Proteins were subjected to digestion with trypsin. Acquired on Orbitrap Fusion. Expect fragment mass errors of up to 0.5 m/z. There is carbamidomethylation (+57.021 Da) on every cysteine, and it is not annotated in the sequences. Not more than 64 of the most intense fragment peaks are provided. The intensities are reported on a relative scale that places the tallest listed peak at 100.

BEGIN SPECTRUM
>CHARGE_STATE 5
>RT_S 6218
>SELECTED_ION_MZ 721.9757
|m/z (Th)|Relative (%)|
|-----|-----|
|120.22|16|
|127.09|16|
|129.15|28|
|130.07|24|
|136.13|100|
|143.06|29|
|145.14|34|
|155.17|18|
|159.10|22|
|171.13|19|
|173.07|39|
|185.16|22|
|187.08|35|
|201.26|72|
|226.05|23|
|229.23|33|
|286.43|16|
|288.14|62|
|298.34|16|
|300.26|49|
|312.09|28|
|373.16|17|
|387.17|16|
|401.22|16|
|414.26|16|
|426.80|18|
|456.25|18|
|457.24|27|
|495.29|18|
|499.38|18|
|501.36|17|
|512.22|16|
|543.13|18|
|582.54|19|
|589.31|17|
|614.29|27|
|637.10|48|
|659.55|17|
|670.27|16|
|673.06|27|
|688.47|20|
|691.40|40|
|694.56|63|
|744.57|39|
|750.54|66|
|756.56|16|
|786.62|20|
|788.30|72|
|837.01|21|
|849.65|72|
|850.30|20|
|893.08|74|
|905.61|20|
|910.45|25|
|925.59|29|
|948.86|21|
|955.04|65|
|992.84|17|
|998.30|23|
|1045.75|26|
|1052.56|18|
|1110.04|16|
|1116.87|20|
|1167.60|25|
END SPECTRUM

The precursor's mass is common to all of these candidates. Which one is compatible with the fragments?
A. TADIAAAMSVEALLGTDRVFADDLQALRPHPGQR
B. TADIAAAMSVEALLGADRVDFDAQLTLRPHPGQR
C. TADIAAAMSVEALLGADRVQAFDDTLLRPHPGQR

Result: A, TADIAAAMSVEALLGTDRVFADDLQALRPHPGQR. For the b and y ions, the match counts are 23 for A, 16 for B and 15 for C.

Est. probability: 0.99
Annotated peaks: 849.65 (y23(3+)), 788.30 (y21(3+)), 201.26 (b4(2+)), 750.54 (y20(3+)), 694.56 (y12(2+)), 288.14 (b3), 637.10 (y11(2+)), 691.40 (y6), 173.07 (b2), 145.14 (a2), 229.23 (y4(2+)), 925.59 (y25(3+)), 457.24 (y4), 614.29 (b7), 1045.75 (y29(3+) or y18(2+)), 910.45 (y16(2+)), 1167.60 (b23(2+)), 998.30 (y27(3+)), 1052.56 (b21(2+)), 155.17 (b2-18), 543.13 (b6), 373.16 (a4 or b8(2+)), 659.55 (y17(3+)), 1110.04 (b22(2+)), 120.22 (imm F), 401.22 (b4)